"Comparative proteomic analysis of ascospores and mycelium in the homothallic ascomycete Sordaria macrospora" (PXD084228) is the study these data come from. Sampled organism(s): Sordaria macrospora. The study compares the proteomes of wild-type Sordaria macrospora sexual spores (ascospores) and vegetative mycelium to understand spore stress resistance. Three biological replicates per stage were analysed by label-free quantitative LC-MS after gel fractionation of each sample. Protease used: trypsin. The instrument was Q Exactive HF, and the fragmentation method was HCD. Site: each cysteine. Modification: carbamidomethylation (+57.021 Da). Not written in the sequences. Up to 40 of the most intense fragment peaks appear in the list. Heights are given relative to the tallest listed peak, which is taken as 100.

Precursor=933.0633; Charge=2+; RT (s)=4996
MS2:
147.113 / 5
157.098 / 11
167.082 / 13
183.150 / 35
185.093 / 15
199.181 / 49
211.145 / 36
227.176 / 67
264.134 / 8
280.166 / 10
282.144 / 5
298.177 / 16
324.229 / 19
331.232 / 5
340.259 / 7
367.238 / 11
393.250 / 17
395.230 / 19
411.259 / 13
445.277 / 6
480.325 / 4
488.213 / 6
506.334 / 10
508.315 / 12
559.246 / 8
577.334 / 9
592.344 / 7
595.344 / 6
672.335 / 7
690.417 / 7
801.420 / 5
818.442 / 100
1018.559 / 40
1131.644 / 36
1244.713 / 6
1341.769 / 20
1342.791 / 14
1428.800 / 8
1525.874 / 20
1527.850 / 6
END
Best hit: LLLPSPILSIPEFNALK
Confidence: confident
Also possible: none in contention
Modifications: none
Elemental formula: C90H149N19O23
Bond coverage: 12 of 16
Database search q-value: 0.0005
Organism: Sordaria macrospora
Measured neutral mass: 1864.112 Da
Residues whose order the peaks leave open: S9-I10, P11-E12, A15-L16
Fragment ions: 147.113 [y1], 157.098 [int. PS-CO], 167.082 [int. PS-H2O], 183.150 [int. LP-CO], 185.093 [int. PS], 199.181 [a2], 211.145 [int. LP], 227.176 [b2], 264.134 [int. PSP-H2O], 280.166 [int. LPS-H2O], 282.144 [int. PSP], 298.177 [int. LPS], 324.229 [int. LLP], 331.232 [y3], 340.259 [b3], 395.230 [int. LPSP], 411.259 [int. LLPS], 445.277 [y4], 488.213 [int. PEFN], 506.334 [b5-H2O], 508.315 [int. PSPIL], 592.344 [y5], 595.344 [int. PSPILS], 672.335 [int. PEFNAL], 801.420 [y7-NH3], 818.442 [y7], 1018.559 [y9], 1131.644 [y10], 1244.713 [y11], 1341.769 [y12], 1428.800 [y13], 1525.874 [y14]